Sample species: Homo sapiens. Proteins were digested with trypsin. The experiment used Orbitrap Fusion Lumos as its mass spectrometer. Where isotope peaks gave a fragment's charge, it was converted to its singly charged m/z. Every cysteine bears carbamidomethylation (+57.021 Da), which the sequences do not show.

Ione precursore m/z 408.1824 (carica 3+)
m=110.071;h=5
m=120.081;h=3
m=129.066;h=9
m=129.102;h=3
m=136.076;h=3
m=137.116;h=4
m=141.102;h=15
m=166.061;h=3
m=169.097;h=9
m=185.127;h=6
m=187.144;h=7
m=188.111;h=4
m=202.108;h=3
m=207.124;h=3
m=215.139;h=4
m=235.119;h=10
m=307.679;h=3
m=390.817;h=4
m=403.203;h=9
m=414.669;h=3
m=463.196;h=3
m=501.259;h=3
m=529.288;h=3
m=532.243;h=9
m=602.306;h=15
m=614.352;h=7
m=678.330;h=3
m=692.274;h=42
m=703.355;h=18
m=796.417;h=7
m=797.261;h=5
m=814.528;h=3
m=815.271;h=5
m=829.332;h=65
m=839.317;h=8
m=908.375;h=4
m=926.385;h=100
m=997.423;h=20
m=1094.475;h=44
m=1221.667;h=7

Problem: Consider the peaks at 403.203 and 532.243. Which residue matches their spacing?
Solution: The spacing comes out at 129.040. That corresponds to glutamate (E), residue mass 129.043.

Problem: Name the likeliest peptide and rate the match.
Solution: {"GAPAPHCEMSR[Label:13C(6)15N(4)]": "99%"}

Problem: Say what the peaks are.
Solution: 110.071 Imm-H; 129.066 b2; 141.102 int(AP-CO); 169.097 int(AP); 185.127 y1; 207.124 int(PH-CO); 235.119 int(PH); 403.203 y3; 532.243 y4; 692.274 y5; 829.332 y6; 908.375 y7-H2O; 926.385 y7; 997.423 y8; 1094.475 y9

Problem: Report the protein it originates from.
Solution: Tapasin (TAPBP, O15533), residues 85 to 95.

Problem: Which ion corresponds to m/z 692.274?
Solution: m/z 692.274 = y5; the last 5 residues (CEMSR), charge 1+.